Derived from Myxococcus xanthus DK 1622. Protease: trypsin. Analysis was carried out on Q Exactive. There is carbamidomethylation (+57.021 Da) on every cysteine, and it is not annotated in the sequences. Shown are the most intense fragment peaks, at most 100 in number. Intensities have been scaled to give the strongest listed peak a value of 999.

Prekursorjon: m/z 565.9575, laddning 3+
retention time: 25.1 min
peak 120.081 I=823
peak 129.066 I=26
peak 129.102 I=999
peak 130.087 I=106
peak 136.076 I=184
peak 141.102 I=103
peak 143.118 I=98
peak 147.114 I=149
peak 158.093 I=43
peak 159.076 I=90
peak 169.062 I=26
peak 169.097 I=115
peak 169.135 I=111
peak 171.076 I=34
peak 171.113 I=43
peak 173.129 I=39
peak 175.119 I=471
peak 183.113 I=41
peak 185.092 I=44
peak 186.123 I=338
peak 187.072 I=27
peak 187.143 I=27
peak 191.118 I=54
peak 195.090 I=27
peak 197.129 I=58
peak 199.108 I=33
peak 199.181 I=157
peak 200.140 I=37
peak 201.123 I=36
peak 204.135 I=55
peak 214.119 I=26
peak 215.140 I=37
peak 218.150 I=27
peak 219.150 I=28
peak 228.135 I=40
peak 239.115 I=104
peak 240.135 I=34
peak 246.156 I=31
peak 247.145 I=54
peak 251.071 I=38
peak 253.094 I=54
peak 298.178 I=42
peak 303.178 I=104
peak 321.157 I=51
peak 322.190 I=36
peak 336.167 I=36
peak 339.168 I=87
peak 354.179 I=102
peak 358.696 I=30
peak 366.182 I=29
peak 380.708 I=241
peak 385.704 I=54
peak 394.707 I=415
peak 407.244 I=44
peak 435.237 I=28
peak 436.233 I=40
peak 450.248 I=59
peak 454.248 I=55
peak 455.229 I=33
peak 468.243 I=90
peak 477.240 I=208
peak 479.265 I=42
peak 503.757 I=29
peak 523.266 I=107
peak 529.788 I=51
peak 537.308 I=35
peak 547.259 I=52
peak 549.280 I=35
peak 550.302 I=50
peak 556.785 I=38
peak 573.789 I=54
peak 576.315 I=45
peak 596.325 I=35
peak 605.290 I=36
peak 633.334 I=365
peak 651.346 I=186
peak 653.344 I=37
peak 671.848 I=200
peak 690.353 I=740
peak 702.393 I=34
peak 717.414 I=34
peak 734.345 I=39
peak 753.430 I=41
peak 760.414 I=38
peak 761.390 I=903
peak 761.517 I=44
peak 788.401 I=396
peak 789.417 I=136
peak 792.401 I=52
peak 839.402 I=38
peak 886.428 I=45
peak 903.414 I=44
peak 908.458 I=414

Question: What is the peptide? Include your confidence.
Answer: (-17.03)-QGGKPVTHFAGGVSNTR (0.99)

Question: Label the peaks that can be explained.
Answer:
120.081 → immonium F
129.066 → int. AG
158.093 → y1-17
169.062 → b2
169.135 → int. PV-28
173.129 → int. VT-28
175.119 → y1
183.113 → int. VT-18
186.123 → int. GK
197.129 → int. PV
201.123 → int. VT
214.119 → int. GGV
239.115 → int. TH
298.178 → int. PVT
336.167 → b4-18
354.179 → b4
385.704 → b8-18^2
394.707 → b8^2
435.237 → int. PVTH
468.243 → b9^2
477.240 → y4
503.757 → b10^2
523.266 → y10^2
550.302 → b6
573.789 → y11^2
576.315 → y5
633.334 → y6
651.346 → b7
653.344 → int. PVTHFA
671.848 → y13^2
690.353 → y7
760.414 → a8
761.390 → y8
788.401 → b8
908.458 → y9

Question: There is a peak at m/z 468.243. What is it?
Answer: The peak at m/z 468.243 is the ion b9^2, which here means the first 9 residues (QGGKPVTHF), charge 2+.